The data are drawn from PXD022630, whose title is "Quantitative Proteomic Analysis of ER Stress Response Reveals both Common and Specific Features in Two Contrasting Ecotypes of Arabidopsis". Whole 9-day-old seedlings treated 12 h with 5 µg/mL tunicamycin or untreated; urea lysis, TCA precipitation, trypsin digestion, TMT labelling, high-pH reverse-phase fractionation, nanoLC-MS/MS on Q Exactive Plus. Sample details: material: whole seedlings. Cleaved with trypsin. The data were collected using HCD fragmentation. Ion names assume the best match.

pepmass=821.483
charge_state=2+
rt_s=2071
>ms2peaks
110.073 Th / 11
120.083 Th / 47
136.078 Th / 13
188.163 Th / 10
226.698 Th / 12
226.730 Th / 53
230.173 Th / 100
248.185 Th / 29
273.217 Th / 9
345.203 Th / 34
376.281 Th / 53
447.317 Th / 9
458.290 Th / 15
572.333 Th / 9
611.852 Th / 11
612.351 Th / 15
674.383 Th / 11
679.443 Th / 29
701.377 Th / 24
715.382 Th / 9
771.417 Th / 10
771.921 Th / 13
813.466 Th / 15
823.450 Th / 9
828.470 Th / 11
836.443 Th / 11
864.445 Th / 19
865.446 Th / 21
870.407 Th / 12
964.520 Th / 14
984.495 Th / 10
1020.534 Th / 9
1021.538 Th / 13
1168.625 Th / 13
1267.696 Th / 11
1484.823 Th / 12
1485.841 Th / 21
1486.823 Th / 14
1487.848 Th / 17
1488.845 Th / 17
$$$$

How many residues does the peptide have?
Peptide length = 10 residues.

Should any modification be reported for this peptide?
Yes. On the peptide: a TMT 6/10/11-plex tag on the N-terminus and a TMT 6/10/11-plex tag on K10.

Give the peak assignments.
  120.08 Imm-F
  136.08 Imm-Y
  230.17 cleaved tag
  345.20 b1
  376.28 y1
  458.29 b2
  572.33 b3
  679.44 y4
  701.38 b4
  836.44 a5
  864.45 b5
  865.45 b5 isotope
  1020.53 b7

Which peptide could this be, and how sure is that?
(tmt)-DLNEYVGFVK(tmt) (confidence 0.99)

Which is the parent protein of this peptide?
Exocyst complex component SEC10a (SEC10a, X5JA13), residues 747 to 756; the same sequence is also encoded elsewhere (other genes: 5).